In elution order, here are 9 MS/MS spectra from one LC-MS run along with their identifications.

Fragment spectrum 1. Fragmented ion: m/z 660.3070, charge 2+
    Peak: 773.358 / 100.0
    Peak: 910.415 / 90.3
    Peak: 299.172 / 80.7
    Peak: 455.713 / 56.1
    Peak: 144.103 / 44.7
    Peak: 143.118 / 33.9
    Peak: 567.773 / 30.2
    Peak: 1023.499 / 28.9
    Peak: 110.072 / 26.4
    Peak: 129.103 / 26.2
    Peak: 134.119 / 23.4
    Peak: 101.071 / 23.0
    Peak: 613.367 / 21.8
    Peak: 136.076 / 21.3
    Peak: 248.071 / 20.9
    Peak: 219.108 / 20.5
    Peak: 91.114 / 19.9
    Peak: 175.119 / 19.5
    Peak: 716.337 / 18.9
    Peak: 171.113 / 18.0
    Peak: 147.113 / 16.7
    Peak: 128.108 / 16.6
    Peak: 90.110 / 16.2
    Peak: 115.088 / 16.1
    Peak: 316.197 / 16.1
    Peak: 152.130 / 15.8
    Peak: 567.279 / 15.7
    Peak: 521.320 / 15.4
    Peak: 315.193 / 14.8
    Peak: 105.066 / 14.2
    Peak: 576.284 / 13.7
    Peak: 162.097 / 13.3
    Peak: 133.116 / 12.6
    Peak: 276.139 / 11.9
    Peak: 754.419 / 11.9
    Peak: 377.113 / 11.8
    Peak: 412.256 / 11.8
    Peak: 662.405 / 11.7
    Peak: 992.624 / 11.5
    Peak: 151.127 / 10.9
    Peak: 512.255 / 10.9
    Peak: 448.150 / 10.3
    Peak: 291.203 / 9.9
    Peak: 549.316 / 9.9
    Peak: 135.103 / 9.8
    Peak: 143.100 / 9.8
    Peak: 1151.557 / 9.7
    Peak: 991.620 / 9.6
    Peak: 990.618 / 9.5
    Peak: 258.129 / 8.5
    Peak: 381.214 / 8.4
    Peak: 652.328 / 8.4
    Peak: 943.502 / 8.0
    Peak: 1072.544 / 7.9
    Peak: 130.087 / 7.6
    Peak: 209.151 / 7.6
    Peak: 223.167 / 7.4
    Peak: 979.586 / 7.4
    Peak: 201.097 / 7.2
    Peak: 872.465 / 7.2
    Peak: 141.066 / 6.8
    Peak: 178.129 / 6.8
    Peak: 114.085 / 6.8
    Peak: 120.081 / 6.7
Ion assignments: {"y1": 147.113, "y5": 613.367, "y7": 872.465, "y8": 943.502, "y9": 1072.544, "b2": 248.071, "b3": 377.113, "b4": 448.150, "y1-H2O": 129.103, "y1-NH3": 130.087, "imm Q": 101.071}
Best match: SC(cam)EAVC(cam)PQQLK (0.90)
Modifications: carbamidomethylation on C2 and carbamidomethylation on C6

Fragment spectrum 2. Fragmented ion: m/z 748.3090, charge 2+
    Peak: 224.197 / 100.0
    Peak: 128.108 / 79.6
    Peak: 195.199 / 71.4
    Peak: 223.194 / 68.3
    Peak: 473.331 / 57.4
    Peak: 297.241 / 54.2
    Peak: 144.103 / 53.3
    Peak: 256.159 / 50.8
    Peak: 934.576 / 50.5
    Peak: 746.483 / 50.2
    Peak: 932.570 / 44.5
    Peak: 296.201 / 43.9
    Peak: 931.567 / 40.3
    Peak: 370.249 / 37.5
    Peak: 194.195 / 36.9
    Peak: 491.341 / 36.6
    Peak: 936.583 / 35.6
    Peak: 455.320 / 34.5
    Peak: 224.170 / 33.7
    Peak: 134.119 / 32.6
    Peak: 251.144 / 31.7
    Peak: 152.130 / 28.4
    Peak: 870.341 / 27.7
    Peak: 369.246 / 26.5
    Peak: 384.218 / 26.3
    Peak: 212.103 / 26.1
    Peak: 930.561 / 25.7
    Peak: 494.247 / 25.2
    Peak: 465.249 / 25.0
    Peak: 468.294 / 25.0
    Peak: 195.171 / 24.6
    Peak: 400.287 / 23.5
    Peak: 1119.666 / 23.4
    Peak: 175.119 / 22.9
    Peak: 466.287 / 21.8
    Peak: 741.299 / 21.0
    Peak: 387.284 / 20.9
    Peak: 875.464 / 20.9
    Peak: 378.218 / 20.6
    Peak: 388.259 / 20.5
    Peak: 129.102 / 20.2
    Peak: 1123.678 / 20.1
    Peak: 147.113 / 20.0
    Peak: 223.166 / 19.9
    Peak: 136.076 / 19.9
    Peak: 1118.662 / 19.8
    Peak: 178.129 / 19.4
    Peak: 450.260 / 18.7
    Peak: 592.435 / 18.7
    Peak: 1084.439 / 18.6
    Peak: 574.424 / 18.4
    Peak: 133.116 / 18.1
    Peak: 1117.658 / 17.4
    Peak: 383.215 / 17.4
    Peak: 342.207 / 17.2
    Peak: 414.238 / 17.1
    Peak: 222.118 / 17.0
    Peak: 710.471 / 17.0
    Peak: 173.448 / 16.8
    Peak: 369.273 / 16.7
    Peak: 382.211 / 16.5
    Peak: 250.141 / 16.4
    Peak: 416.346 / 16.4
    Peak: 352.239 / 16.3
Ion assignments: {"y1": 175.119, "y6": 741.299, "y7": 870.341, "y9": 1084.439, "b2": 212.103, "imm Y": 136.076}
Best match: NPEADVEGYDAC(cam)R (0.90)
Modifications: carbamidomethylation on C12

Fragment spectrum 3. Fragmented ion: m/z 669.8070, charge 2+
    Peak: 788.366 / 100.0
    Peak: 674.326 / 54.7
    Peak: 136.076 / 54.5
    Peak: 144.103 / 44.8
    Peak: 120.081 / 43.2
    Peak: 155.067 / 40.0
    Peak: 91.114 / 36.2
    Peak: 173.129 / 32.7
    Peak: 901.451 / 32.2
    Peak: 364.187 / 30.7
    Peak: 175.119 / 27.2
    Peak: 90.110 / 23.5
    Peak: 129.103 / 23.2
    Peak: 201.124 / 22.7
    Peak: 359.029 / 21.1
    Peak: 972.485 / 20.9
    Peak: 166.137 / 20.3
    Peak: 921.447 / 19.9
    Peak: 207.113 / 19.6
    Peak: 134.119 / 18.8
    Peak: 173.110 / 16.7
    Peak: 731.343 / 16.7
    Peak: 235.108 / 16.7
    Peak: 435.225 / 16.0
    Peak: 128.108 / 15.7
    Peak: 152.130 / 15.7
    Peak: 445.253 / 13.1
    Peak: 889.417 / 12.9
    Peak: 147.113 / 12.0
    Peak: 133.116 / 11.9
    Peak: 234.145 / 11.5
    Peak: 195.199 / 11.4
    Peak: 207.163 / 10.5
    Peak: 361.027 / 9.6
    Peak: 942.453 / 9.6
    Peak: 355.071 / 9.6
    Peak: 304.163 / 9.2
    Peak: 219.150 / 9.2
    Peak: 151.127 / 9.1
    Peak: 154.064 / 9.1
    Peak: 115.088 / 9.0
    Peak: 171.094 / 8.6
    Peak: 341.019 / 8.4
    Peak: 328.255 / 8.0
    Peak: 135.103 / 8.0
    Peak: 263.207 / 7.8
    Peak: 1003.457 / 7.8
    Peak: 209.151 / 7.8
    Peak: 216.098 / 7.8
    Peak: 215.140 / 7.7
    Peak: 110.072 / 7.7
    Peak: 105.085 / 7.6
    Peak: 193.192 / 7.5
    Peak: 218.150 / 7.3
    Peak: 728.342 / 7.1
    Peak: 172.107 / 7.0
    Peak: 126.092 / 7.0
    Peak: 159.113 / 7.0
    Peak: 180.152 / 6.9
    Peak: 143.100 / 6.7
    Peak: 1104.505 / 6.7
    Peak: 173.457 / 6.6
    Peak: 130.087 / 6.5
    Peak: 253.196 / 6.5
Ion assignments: {"y1": 175.119, "y2": 304.163, "y5": 674.326, "y6": 788.366, "y7": 889.417, "y8": 1003.457, "y9": 1104.505, "b2": 235.108, "a2": 207.113, "imm F": 120.081}
Best match: FSTNTNPSWER (0.99)
Modifications: none

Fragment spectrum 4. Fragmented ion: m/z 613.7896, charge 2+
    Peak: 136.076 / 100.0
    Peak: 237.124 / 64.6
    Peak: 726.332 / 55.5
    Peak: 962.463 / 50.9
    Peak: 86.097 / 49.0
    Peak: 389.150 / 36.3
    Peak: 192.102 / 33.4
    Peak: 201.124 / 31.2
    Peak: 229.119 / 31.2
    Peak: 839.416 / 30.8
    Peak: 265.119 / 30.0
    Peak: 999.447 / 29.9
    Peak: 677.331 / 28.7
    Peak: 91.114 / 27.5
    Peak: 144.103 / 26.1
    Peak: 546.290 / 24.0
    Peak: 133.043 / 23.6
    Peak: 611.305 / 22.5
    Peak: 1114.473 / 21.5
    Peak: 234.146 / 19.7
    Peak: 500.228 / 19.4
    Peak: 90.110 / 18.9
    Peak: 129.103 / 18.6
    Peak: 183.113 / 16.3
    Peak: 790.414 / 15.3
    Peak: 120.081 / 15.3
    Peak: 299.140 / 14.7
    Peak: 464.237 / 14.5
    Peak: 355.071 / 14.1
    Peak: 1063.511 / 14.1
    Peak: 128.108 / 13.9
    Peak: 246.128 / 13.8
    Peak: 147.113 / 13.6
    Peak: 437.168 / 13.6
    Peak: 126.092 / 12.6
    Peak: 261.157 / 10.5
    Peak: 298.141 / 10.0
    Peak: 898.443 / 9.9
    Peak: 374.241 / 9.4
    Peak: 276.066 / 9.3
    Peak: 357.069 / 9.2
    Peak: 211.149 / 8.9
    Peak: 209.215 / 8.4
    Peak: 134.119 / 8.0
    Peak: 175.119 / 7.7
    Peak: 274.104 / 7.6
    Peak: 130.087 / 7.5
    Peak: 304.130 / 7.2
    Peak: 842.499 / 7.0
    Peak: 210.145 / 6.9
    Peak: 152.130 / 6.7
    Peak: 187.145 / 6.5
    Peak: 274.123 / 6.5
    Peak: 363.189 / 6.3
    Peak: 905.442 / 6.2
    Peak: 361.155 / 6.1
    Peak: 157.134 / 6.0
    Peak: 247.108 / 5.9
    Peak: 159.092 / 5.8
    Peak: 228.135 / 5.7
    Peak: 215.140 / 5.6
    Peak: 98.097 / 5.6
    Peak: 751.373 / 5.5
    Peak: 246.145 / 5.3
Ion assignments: {"y1": 147.113, "y2": 261.157, "y3": 374.241, "y5": 546.290, "y6": 677.331, "y7": 790.414, "y8": 905.442, "y9": 962.463, "y10": 1063.511, "b2": 265.119, "b4": 437.168, "y1-H2O": 129.103, "y1-NH3": 130.087, "b2-H2O": 247.108, "b3-H2O": 304.130, "a2": 237.124, "int. TGD": 274.104, "imm L/I": 86.097, "imm Y": 136.076}
Best match: YTGDIMGDLNK (0.99)
Modifications: none

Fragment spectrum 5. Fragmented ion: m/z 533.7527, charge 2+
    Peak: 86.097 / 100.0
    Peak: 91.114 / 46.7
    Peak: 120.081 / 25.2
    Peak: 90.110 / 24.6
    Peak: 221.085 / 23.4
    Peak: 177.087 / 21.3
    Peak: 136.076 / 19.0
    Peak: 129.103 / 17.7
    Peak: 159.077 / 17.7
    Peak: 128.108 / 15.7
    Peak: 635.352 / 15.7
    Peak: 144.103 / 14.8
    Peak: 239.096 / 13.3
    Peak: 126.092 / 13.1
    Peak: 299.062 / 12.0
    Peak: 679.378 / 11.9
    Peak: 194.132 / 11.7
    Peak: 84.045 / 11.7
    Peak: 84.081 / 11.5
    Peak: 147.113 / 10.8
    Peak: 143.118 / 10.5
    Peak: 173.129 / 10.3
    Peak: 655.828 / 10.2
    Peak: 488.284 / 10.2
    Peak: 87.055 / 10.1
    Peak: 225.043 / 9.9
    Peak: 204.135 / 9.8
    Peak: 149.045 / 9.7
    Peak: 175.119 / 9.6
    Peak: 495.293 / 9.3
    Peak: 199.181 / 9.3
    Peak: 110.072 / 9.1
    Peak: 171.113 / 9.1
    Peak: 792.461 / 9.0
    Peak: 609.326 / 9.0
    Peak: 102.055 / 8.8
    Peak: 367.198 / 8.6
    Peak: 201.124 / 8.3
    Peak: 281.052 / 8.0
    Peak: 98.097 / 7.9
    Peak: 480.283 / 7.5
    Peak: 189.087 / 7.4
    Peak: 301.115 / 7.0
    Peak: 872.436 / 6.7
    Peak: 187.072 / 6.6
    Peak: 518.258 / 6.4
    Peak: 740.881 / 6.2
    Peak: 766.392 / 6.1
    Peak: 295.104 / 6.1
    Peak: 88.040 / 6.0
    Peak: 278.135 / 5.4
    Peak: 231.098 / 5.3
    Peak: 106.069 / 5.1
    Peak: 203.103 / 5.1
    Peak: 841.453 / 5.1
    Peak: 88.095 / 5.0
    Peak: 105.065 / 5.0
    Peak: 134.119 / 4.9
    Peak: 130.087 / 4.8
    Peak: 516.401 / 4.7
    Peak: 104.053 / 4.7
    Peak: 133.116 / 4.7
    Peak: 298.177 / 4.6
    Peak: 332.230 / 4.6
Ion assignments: {"y1": 175.119, "y4": 488.284, "y5": 635.352, "y6": 766.392, "b2": 187.072, "b3": 301.115, "a1": 88.040, "a2": 159.077, "imm N": 87.055, "imm M": 104.053, "imm F": 120.081}
Best match: DANMFDVVR (0.90)
Modifications: none

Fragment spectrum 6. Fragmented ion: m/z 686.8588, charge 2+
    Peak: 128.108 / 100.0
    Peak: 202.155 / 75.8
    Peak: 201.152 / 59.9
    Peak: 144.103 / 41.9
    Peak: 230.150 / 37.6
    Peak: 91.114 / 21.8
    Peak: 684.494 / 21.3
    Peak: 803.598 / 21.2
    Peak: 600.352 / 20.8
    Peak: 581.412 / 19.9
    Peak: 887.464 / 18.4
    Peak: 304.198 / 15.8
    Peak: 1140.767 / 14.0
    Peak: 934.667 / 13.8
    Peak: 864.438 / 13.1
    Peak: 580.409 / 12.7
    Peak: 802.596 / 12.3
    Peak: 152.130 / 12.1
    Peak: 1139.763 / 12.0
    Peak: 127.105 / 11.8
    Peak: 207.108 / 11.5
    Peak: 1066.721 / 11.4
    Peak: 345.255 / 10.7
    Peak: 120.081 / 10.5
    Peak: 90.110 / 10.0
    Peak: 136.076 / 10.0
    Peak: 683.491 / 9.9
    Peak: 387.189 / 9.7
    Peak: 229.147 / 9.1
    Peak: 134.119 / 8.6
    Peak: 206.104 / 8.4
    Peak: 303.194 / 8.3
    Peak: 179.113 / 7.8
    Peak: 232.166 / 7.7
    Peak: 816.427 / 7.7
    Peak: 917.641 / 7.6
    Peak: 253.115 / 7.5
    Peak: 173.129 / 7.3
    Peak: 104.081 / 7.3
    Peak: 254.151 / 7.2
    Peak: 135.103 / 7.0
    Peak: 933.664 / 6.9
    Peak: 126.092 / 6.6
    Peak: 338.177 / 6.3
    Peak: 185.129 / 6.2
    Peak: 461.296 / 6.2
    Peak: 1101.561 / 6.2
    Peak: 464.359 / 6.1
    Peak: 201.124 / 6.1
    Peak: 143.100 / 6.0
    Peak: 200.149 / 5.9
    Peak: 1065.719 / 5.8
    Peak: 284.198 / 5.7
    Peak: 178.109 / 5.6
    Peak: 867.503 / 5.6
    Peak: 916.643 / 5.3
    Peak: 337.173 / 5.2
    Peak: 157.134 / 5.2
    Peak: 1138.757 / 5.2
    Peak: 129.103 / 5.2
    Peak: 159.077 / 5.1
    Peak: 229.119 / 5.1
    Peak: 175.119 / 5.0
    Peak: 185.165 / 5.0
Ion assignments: {"y5": 600.352, "y7": 816.427, "y8": 887.464, "y10": 1101.561, "b2": 159.077, "b4": 387.189, "y1-H2O": 129.103, "b3-H2O": 254.151}
Best match: ASLDVATDPWGIK (0.90)
Modifications: none

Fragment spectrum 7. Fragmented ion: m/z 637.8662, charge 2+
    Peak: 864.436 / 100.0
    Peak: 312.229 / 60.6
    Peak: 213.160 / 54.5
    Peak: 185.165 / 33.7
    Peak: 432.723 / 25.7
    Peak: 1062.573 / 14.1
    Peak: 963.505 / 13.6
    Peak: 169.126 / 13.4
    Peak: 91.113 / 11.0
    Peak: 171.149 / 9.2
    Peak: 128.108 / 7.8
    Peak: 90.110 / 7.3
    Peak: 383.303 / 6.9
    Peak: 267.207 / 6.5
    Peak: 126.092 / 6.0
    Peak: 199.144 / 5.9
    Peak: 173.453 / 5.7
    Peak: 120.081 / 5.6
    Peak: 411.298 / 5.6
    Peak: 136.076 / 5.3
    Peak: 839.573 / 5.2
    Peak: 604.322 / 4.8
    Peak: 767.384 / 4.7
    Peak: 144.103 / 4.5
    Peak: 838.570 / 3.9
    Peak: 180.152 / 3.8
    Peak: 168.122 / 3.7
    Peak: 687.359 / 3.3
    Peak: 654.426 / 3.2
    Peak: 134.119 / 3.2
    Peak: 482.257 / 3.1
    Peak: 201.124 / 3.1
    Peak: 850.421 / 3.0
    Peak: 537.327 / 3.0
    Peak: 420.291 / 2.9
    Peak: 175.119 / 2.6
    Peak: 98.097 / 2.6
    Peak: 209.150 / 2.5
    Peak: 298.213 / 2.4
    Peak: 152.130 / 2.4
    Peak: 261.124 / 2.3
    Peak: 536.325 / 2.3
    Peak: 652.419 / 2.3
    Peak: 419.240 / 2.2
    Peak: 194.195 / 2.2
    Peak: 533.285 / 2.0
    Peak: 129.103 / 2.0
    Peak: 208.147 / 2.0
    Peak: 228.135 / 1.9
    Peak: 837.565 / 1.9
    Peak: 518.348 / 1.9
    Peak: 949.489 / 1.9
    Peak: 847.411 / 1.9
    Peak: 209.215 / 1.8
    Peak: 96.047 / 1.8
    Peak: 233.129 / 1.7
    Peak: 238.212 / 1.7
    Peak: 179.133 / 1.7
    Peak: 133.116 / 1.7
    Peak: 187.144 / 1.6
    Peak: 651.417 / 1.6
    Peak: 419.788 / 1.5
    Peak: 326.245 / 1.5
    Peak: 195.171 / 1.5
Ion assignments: {"y1": 175.119, "y3": 419.240, "y4": 533.285, "y5": 604.322, "y6": 767.384, "y7": 864.436, "y7++": 432.723, "y8": 963.505, "y8++": 482.257, "y9": 1062.573, "b2": 213.160, "b3": 312.229, "b4": 411.298, "y7-NH3": 847.411, "a2": 185.165, "a4": 383.303, "int. VV-CO": 171.149, "int. VV": 199.144, "int. PY-CO": 233.129, "int. PY": 261.124, "int. VVV": 298.213, "imm F": 120.081, "imm Y": 136.076}
Best match: LVVVPYANPFR (0.99)
Modifications: none

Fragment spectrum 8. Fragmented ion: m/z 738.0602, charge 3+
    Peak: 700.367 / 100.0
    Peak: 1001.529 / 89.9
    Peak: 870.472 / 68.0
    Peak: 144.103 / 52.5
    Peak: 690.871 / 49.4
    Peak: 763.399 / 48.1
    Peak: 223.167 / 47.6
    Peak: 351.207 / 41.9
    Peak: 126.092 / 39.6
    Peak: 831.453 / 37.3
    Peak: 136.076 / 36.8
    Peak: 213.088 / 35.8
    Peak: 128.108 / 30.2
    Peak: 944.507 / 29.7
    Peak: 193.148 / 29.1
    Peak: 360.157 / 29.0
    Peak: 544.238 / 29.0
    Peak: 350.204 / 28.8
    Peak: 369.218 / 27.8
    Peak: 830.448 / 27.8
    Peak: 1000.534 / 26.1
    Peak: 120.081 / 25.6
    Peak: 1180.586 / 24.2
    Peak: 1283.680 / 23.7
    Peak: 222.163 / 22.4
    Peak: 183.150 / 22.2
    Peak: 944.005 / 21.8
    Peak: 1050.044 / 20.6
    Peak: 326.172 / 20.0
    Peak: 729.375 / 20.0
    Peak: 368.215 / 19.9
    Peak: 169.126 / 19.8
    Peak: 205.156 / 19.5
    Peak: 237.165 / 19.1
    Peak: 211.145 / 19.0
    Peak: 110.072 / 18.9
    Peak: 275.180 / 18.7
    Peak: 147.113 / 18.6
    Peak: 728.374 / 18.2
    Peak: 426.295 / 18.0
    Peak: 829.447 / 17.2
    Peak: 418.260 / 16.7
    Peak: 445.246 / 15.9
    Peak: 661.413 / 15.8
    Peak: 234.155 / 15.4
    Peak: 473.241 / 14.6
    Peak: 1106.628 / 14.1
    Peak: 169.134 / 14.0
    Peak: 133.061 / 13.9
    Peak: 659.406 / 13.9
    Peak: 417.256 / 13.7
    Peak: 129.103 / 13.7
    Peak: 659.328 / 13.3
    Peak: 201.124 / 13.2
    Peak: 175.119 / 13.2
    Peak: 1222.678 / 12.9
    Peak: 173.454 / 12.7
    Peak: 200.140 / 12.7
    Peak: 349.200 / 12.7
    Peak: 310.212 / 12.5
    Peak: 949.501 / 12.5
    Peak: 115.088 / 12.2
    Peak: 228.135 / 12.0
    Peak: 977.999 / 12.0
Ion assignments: {"y1": 147.113, "y6": 763.399, "y8": 949.501, "y11": 1180.586, "y12++": 659.328, "y16++": 870.472, "y17++": 944.005, "y18++": 1001.529, "y19++": 1050.044, "y19+++": 700.367, "b2": 211.145, "b3": 326.172, "b4": 473.241, "y1-H2O": 129.103, "a2": 183.150, "a4": 445.246, "int. PIV": 310.212, "int. PDF": 360.157, "imm H": 110.072, "imm F": 120.081, "imm Y": 136.076, "y17++ isotope": 944.507}
Best match: LPDFPIVLHGSSSVPQEYVK (0.90)
Modifications: none

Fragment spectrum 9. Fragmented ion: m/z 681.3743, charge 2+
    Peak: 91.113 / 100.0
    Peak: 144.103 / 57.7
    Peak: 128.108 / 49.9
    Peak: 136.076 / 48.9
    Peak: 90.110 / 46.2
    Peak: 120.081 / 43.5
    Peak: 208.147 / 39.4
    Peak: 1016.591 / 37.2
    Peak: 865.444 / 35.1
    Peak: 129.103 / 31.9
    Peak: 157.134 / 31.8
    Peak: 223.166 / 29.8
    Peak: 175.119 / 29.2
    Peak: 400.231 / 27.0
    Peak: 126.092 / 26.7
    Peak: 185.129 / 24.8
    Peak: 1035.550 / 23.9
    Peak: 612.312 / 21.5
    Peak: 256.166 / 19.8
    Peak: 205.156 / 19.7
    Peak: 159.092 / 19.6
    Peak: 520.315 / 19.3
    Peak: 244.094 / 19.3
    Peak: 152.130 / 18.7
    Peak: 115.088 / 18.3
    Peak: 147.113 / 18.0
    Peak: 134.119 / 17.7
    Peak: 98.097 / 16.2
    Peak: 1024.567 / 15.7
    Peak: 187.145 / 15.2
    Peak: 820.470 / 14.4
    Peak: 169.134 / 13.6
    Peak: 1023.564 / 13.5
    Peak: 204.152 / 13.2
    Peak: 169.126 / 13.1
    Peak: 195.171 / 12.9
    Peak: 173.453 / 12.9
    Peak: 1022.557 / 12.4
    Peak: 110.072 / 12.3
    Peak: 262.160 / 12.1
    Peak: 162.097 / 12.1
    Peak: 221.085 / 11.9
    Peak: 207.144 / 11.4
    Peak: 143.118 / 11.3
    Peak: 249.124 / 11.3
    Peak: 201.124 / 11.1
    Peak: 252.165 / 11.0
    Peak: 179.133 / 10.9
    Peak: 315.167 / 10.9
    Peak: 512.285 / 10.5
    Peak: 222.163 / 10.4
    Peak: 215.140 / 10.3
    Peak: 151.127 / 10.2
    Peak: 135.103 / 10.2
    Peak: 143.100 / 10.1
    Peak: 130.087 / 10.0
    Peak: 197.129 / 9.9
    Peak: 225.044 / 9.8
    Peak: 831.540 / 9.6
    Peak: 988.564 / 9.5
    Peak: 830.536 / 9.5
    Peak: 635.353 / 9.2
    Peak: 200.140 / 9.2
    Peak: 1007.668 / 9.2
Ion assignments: {"y1": 175.119, "y5": 635.353, "y7": 865.444, "y9": 1035.550, "b2": 185.129, "b3": 256.166, "a2": 157.134, "imm F": 120.081}
Best match: ALAAGITEVVFDR (0.99)
Modifications: none

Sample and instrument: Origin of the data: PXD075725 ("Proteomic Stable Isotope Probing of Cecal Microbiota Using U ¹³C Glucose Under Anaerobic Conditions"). Experimental condition: organism: mouse cecal microbiota; treatment: 100% U-13C glucose labelling; medium: deoxygenated M9 medium with 0.3 g/L sodium thioglycolate; setting: anaerobic incubation. Digestion: trypsin. Acquired on Orbitrap Fusion Lumos with HCD.